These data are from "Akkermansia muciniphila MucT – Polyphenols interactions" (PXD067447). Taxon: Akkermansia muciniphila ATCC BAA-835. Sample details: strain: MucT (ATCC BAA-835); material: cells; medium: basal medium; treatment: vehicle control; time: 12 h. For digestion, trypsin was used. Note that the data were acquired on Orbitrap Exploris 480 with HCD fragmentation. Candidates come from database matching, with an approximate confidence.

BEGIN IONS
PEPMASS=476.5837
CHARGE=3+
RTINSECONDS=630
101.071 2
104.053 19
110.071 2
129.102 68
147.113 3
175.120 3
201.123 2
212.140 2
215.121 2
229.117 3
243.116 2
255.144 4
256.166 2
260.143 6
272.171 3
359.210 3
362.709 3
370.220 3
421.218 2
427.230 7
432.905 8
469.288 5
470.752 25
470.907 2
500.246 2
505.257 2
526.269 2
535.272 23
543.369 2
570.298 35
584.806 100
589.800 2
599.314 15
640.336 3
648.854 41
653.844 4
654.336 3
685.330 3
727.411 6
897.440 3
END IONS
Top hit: MKVEVRDPSNPR
Assignment confidence: 0.90
Modifications: none
Calculated mass: 1426.7351 Da
Error: -4.1 ppm
Explained intensity: 68%
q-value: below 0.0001
Taxon: Akkermansia muciniphila
Observed mass: 1426.729 Da
Order not shown by the fragments: P8-N10
Ions assigned: 175.12: y(1) | 272.17: y(2) | 570.30: y(5) | 685.33: y(6) | 421.22: y(7)²⁺ | 470.75: y(8)²⁺ | 535.27: y(9)²⁺ | 584.81: y(10)²⁺ | 648.85: y(11)²⁺ | 432.91: y(11)³⁺ | 260.14: b(2) | 359.21: b(3) | 255.14: y(2)-NH3 | 526.27: y(9)-H2O²⁺ | 640.34: y(11)-NH3²⁺ | 243.12: b(2)-NH3 | 470.91: p-NH3³⁺ | 201.12: int VE-CO | 229.12: int VE | 500.25: int EVRD | 104.05: imm(M)